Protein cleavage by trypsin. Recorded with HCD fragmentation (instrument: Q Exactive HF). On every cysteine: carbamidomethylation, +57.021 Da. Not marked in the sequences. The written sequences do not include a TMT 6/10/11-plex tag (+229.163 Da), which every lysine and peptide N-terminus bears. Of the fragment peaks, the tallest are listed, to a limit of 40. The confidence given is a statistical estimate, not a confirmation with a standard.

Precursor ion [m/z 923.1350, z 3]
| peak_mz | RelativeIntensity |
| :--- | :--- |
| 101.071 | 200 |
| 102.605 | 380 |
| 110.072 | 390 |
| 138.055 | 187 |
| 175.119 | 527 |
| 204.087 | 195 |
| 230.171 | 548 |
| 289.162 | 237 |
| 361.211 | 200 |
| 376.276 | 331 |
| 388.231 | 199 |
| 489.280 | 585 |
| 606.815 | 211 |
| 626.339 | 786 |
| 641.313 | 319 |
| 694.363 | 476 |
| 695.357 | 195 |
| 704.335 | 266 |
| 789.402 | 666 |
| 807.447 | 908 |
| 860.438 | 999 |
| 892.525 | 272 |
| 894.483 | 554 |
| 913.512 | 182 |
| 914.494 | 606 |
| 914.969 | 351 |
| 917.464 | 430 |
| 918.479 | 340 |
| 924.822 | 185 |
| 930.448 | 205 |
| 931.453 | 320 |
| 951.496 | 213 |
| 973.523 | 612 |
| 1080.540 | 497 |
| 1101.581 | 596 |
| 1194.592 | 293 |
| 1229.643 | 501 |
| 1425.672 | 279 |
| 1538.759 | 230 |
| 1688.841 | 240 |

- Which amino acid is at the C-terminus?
  R, arginine.

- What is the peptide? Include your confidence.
  YETALSGENSSGLQQLAYHTVNR
Match confidence: 99%
Competing matches: none

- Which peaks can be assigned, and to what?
  101.07 is imm. Q, 110.07 is imm. H, 175.12 is y1, 230.17 is intact tag, 289.16 is y2, 388.23 is y3, 489.28 is y4, 606.82 is y10-NH3++, 626.34 is y5, 694.36 is b4, 789.40 is y6, 807.45 is b5, 860.44 is y7, 894.48 is b6, 917.46 is precursor-NH3+++, 951.50 is b7, 973.52 is y8, 1080.54 is b8, 1101.58 is y9, 1194.59 is b9, 1229.64 is y10, 1425.67 is b12, 1538.76 is b13

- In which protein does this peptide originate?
  Sorting nexin 19 (Snx19, D3ZXB9), residues 564 to 586.